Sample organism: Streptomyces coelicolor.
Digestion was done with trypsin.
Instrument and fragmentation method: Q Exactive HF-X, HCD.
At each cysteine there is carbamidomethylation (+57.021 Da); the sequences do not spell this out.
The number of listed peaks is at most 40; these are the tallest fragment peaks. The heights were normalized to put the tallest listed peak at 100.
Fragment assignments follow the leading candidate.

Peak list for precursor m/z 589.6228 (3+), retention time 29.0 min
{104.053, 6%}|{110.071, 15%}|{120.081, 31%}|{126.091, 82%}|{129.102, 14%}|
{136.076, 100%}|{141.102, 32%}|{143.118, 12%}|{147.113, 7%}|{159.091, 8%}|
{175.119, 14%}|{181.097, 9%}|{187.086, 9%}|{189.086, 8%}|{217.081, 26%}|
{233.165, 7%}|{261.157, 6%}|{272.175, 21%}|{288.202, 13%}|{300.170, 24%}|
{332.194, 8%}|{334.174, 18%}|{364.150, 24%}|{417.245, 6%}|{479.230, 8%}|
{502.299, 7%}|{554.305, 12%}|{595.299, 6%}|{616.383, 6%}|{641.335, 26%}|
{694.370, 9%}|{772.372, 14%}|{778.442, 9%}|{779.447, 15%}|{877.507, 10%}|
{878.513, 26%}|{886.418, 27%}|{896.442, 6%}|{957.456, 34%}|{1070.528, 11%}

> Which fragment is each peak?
[(175.119, "y1 +R"), (288.202, "y2 +L"), (417.245, "y3 +E"), (554.305, "y4 +H"), (641.335, "y5 +S"), (772.372, "y6 +M"), (886.418, "y7 +N"), (957.456, "y8 +A"), (479.230, "y8++"), (1070.528, "y9 +L"), (334.174, "b2 +YK[Acetyl]"), (189.086, "SE-CO internal"), (217.081, "SE internal"), (233.165, "FL-CO internal"), (261.157, "FL internal"), (332.194, "FLA internal"), (364.150, "SEF internal"), (104.053, "M immonium"), (110.071, "H immonium"), (120.081, "F immonium"), (126.091, "K(ac)-NH3 immonium"), (136.076, "Y immonium"), (143.118, "K(ac) immonium")]

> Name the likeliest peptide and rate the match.
1. YK[Acetyl]SEFLANMSHELR: 0.99